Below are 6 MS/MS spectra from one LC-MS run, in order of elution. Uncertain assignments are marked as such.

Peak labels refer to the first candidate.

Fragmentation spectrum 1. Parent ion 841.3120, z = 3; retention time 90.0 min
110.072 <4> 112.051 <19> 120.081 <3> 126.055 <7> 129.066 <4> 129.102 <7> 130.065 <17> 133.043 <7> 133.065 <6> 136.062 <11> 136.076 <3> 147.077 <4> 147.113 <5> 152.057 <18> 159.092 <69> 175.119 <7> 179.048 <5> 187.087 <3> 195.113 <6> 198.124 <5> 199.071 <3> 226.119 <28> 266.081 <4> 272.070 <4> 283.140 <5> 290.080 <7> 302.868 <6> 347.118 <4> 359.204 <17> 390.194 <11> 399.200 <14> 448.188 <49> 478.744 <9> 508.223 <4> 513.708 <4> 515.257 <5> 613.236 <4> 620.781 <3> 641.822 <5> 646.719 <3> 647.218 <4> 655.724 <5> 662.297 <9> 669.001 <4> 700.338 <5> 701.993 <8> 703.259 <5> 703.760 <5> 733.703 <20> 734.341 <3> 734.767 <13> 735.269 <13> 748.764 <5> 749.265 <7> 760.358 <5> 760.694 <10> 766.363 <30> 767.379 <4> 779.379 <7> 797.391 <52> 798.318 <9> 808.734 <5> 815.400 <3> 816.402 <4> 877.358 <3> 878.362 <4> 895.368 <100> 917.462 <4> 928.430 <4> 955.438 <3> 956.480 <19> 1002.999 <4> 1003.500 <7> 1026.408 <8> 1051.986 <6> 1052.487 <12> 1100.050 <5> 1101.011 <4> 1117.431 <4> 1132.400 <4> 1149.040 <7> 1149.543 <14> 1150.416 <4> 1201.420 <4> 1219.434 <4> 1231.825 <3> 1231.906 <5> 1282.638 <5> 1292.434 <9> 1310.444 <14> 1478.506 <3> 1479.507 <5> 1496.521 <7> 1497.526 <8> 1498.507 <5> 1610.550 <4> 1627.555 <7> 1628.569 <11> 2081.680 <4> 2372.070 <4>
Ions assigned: 110.07 [H immonium]; 120.08 [F immonium]; 133.04 [C(cam) immonium]; 159.09 [W immonium]; 175.12 [y1]; 272.07 [b2-H2O]; 283.14 [internal PGQ]; 290.08 [b2]; 347.12 [internal C[+57.0215]W]; 359.20 [y3]; 399.20 [y8-H3PO4^2]; 448.19 [y8^2]; 513.71 [y9^2]; 515.26 [y5-H3PO4]; 613.24 [y5]; 646.72 [b11-H2O^2]; 647.22 [b11-H2O^2 isotope]; 655.72 [b11^2]; 700.34 [y7-H3PO4]; 748.76 [b12^2]; 749.27 [b12^2 isotope]; 797.39 [y8-H3PO4]; 798.32 [y7]; 877.36 [y8-H2O]; 895.37 [y8]; 928.43 [y9-H3PO4]; 1026.41 [y9]; 1132.40 [b10-H2O]; 1150.42 [b10]; 1292.43 [b11-H2O]; 1310.44 [b11]; 1478.51 [b12-H2O]; 1479.51 [b12-H2O isotope]; 1496.52 [b12]; 1497.53 [b12 isotope]; 1627.56 [b13]; 1628.57 [b13 isotope]
Peptide call: EC[+57.0215]SEFGHSDTC[+57.0215]WMPGQSS[+79.9663]PSR [0.65]; EC[+57.0215]SEFGHSDTC[+57.0215]WMPGQS[+79.9663]SPSR [0.25]
The peaks do not settle the modification site.

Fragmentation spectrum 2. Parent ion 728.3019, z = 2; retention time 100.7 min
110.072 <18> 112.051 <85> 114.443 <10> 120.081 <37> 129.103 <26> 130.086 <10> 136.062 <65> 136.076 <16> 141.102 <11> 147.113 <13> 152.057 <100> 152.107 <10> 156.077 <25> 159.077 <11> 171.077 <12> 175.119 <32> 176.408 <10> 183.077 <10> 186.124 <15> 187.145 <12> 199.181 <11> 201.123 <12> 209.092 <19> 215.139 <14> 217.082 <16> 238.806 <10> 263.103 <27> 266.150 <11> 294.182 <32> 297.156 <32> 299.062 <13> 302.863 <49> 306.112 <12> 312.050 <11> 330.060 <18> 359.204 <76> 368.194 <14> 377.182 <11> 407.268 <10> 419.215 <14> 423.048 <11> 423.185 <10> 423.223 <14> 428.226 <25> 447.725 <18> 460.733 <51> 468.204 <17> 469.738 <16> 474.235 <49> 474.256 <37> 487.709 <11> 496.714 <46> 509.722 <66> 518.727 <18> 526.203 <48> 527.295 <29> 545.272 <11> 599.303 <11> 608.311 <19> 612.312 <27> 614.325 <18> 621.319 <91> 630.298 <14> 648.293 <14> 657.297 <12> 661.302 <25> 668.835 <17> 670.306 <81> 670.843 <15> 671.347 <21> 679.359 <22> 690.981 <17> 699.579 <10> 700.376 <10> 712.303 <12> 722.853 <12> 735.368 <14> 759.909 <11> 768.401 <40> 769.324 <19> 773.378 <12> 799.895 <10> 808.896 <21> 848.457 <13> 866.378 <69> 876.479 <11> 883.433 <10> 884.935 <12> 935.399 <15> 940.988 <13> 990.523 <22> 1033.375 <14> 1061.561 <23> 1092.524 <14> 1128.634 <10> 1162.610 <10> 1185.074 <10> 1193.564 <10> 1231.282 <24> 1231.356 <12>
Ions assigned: 175.12 [y1]; 209.09 [b2]; 294.18 [a3]; 359.20 [y3]; 423.22 [b4]; 428.23 [y4-H3PO4]; 468.20 [y9-H3PO4^2]; 518.73 [y10-H3PO4^2]; 526.20 [y4]; 527.30 [y5-H3PO4]; 614.33 [y6-H3PO4]; 671.35 [y7-H3PO4]; 712.30 [y6]; 768.40 [y8-H3PO4]; 769.32 [y7]; 866.38 [y8]; 935.40 [y9-H3PO4]; 1033.38 [y9]
Peptide call: [-17.0265]-QPLTS[+79.9663]PGSVS[+79.9663]PSR [0.98]

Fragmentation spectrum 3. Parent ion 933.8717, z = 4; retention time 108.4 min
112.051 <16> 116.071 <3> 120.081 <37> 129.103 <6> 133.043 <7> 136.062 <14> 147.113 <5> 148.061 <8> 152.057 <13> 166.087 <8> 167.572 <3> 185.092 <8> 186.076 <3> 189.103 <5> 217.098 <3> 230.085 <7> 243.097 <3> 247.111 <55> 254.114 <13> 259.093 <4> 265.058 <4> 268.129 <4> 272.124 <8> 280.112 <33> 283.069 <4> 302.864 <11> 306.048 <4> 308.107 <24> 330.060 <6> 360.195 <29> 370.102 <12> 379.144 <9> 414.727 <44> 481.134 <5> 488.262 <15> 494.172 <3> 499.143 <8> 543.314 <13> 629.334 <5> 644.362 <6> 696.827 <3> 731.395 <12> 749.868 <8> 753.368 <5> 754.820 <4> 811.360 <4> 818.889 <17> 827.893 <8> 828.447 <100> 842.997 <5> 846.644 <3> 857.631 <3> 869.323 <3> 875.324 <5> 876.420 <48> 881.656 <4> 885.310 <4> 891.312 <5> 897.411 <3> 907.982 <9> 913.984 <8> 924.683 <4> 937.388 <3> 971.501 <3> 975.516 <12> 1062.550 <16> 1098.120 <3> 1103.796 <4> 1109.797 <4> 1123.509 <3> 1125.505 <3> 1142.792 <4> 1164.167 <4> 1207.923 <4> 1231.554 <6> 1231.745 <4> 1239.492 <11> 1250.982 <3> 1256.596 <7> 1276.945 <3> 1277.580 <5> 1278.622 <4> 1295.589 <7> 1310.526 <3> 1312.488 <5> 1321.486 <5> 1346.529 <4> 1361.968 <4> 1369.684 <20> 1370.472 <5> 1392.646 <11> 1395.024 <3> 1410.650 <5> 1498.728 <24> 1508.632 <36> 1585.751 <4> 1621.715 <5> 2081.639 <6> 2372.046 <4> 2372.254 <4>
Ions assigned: 120.08 [F immonium]; 129.10 [y1-H2O]; 133.04 [a1]; 147.11 [y1]; 280.11 [a2]; 308.11 [b2]; 379.14 [b3]; 414.73 [y8^2]; 488.26 [y9^2]; 494.17 [b4]; 543.31 [y5]; 644.36 [y6]; 731.40 [y7]; 828.45 [y8]; 937.39 [b16-H3PO4^2]; 975.52 [y9]; 1062.55 [y10]; 1278.62 [y12]; 1370.47 [b23-H2O^2]
Peptide call: C[+57.0215]FADS[+79.9663]LEQTNHEKDSESS[+79.9663]NDDTSFPSTPEGIK [0.30]; C[+57.0215]FADS[+79.9663]LEQTNHEKDSES[+79.9663]SNDDTSFPSTPEGIK [0.30]; C[+57.0215]FADS[+79.9663]LEQTNHEKDS[+79.9663]ESSNDDTSFPSTPEGIK [0.05]; other [0.35]
The peaks do not settle the modification site.

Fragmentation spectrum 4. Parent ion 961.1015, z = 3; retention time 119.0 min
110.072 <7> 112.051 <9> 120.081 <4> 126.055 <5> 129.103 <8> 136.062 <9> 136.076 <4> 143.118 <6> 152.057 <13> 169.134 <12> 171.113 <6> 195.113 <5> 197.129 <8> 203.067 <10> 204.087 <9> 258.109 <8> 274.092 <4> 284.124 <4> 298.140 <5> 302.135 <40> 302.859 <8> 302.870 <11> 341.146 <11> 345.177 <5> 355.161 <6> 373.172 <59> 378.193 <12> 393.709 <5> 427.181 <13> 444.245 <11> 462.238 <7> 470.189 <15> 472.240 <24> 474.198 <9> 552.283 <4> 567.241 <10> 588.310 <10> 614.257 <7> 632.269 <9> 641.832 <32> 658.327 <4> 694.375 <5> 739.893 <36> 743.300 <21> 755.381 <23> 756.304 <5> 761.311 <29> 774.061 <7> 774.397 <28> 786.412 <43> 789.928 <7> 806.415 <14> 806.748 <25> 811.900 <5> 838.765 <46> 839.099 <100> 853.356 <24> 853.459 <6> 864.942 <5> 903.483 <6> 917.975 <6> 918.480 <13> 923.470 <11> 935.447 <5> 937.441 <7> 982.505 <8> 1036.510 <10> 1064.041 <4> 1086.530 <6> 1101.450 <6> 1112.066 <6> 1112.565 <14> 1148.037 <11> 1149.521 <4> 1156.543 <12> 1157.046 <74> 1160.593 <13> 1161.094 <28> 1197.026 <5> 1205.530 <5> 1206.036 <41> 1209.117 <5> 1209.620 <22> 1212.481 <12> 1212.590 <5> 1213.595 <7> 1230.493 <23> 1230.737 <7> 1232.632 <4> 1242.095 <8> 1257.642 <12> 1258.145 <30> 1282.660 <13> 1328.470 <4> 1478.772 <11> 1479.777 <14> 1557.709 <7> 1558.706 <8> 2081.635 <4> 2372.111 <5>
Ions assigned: 110.07 [H immonium]; 136.08 [Y immonium]; 203.07 [b2]; 284.12 [b3-H2O]; 302.14 [b3]; 345.18 [a4]; 355.16 [b4-H2O]; 373.17 [b4]; 378.19 [y9-H3PO4^2]; 427.18 [y9^2]; 444.25 [a5]; 472.24 [b5]; 658.33 [y8-H3PO4]; 755.38 [y9-H3PO4]; 756.30 [y8]; 853.36 [y9]; 1156.54 [y23-H3PO4^2]; 1197.03 [y23-NH3^2]; 1205.53 [y23^2]
Peptide call: SDVAVPLTLHGYSDLDSEEPGTGGAAS[+79.9663]R [0.40]; SDVAVPLTLHGYSDLDSEEPGT[+79.9663]GGAASR [0.20]; other [0.40]
The peaks do not settle the modification site.

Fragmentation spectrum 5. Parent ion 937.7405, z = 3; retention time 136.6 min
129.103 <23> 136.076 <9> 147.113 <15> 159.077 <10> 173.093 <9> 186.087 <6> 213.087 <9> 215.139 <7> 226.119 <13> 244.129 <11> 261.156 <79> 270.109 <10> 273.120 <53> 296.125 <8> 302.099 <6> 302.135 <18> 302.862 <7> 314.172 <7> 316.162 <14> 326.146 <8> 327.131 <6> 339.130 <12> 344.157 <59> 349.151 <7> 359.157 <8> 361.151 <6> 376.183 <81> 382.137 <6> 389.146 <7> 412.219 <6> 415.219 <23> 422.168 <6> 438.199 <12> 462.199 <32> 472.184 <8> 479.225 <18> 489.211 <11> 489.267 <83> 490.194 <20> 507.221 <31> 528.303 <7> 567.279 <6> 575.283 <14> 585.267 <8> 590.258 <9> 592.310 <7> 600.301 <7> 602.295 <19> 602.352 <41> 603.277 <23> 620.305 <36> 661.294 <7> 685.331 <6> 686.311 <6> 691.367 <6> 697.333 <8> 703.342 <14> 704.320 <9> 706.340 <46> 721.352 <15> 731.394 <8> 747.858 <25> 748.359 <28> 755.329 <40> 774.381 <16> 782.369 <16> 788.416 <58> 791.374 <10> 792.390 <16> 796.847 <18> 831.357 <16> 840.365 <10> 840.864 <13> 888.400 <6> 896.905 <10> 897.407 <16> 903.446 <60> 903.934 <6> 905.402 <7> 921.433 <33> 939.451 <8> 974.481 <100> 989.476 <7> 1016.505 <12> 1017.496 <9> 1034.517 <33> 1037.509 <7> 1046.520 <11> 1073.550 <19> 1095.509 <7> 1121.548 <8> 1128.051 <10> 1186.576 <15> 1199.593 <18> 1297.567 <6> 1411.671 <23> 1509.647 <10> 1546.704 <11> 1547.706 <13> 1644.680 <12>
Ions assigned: 129.10 [y1-H2O]; 136.08 [Y immonium]; 147.11 [y1]; 159.08 [b2]; 173.09 [internal TA]; 186.09 [internal NA]; 213.09 [internal PD]; 215.14 [internal LT]; 244.13 [y2-NH3]; 261.16 [y2]; 270.11 [internal PDG]; 273.12 [b3]; 302.10 [internal DGE]; 302.14 [internal TAE]; 314.17 [internal AEL]; 316.16 [a4]; 326.15 [b4-H2O]; 327.13 [b4-NH3]; 344.16 [b4]; 349.15 [internal NAY]; 359.16 [y3-NH3]; 376.18 [y3]; 382.14 [internal LST[+79.9663]]; 415.22 [internal LTAE]; 479.23 [y9-NH3^2]; 489.21 [b5-H2O]; 489.27 [y4]; 490.19 [b5-NH3]; 507.22 [b5]; 592.31 [a6]; 600.30 [y12-H3PO4^2]; 602.30 [b6-H2O]; 602.35 [y5]; 603.28 [b6-NH3]; 620.31 [b6]; 703.34 [b7-H2O]; 704.32 [b7-NH3]; 706.34 [y14-H3PO4^2]; 721.35 [b7]; 731.39 [y6]; 755.33 [y14^2]; 774.38 [b8-H2O]; 788.42 [y7]; 792.39 [b8]; 796.85 [y15-H3PO4^2]; 840.37 [y16-H3PO4^2]; 840.86 [y16-H3PO4^2 isotope]; 896.91 [y17-H3PO4^2]; 897.41 [y17-H3PO4^2 isotope]; 903.45 [y8]; 921.43 [b9]; 974.48 [y9]; 1016.51 [b10-H2O]; 1017.50 [b10-NH3]; 1034.52 [b10]; 1073.55 [y10]; 1121.55 [b11]; 1199.59 [y12-H3PO4]; 1297.57 [y12]; 1411.67 [y14-H3PO4]; 1509.65 [y14]
Peptide call: TGNAYLTAELST[+79.9663]PDGS[+79.9663]VADGEILDNK [0.98]

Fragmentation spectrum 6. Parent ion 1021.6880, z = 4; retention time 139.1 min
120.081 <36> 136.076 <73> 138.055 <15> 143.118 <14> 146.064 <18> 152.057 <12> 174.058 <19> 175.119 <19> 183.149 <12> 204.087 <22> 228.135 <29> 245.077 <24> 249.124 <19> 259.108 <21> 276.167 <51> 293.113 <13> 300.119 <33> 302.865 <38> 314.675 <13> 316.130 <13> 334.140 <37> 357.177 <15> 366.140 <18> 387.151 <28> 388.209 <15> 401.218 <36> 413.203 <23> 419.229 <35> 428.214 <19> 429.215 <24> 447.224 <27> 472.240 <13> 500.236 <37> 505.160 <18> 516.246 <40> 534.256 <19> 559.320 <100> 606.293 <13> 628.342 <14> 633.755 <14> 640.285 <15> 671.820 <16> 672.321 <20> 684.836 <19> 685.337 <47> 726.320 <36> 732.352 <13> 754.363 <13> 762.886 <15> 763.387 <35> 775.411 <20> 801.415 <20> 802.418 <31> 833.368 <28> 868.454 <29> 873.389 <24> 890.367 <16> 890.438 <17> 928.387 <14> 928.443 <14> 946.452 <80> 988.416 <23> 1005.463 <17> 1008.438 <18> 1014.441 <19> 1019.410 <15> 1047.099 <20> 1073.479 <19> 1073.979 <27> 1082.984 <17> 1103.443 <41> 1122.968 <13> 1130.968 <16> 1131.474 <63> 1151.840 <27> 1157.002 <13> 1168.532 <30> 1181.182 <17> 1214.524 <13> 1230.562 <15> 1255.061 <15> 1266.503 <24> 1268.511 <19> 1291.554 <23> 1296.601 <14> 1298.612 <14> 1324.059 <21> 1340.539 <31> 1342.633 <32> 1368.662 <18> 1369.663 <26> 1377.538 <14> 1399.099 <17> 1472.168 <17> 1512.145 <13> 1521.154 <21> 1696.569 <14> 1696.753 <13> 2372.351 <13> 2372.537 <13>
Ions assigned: 120.08 [F immonium]; 136.08 [Y immonium]; 175.12 [y1]; 249.12 [a2]; 259.11 [b2-H2O]; 276.17 [y2]; 300.12 [internal PSD]; 314.68 [y6-H3PO4^2]; 316.13 [b3-H2O]; 334.14 [b3]; 387.15 [internal SPSD]; 388.21 [y7-H3PO4^2]; 413.20 [internal PSDI]; 419.23 [a4]; 429.22 [b4-H2O]; 447.22 [b4]; 516.25 [b5-H2O]; 534.26 [b5]; 559.32 [y5]; 628.34 [y6-H3PO4]; 633.76 [y10^2]; 726.32 [y6]; 775.41 [y7-H3PO4]; 833.37 [b8]; 873.39 [y7]; 890.44 [y8-H3PO4]; 928.44 [b9-H2O]; 946.45 [b9]; 988.42 [y8]; 1005.46 [y9-H3PO4]; 1103.44 [y9]; 1168.53 [y10-H3PO4]; 1255.06 [b24-NH3^2]; 1266.50 [y10]; 1377.54 [y11-H2O]
Peptide call: EFGISPSDIPFSQGSGSRPDLS[+79.9663]PSYEYDDFS[+79.9663]PSVTR [0.35]; EFGISPSDIPFS[+79.9663]QGSGSRPDLSPSYEYDDFS[+79.9663]PSVTR [0.20]; EFGISPSDIPFSQGS[+79.9663]GSRPDLSPSYEYDDFS[+79.9663]PSVTR [0.15]; EFGISPSDIPFSQGSGS[+79.9663]RPDLSPSYEYDDFS[+79.9663]PSVTR [0.10]; other [0.20]
The peaks do not settle the modification site.

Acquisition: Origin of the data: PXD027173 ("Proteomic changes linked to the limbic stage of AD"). The biological source of the sample is Homo sapiens. The protein sample was treated with trypsin for digestion. Which instrument and fragmentation? Q Exactive HF and HCD.